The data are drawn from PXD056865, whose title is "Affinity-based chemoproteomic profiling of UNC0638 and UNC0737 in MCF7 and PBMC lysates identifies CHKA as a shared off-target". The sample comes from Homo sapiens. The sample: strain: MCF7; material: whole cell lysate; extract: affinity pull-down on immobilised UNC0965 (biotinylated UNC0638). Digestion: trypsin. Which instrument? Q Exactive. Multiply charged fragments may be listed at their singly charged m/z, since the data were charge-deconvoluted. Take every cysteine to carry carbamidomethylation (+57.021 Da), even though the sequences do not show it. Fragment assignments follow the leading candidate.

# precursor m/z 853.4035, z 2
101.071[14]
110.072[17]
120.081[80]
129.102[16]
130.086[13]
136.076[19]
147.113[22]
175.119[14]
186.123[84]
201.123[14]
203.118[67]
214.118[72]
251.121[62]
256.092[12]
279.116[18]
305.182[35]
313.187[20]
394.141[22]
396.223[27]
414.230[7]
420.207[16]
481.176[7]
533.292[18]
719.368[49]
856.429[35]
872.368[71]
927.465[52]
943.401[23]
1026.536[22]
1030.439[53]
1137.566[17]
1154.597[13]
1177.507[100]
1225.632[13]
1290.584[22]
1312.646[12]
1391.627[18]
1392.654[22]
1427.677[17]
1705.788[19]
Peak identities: 147.113 (y1) | 305.182 (y3) | 420.207 (y4) | 533.292 (y5) | 719.368 (y6) | 856.429 (y7) | 927.465 (y8) | 1026.536 (y9) | 1154.597 (y10) | 1225.632 (y11) | 1427.677 (y13) | 279.116 (b2) | 394.141 (b3) | 481.176 (b4) | 129.102 (y1-H2O) | 130.086 (y1-NH3) | 1137.566 (y10-NH3) | 251.121 (a2) | 1705.788 (precursor) | 101.071 (Imm-Q) | 110.072 (Imm-H) | 120.081 (Imm-F)
Peptide: FMDSAQVAHWLDGTK, probability 99%
Elemental formula: C76H112N20O23S
Calculated mass: 1704.7930 Da
Mass error: -0.3 ppm
Explained intensity: 47%
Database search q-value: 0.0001
Species: Homo sapiens
Observed mass: 1704.792 Da
Stretches of unproven order: F1-M2, G13-T14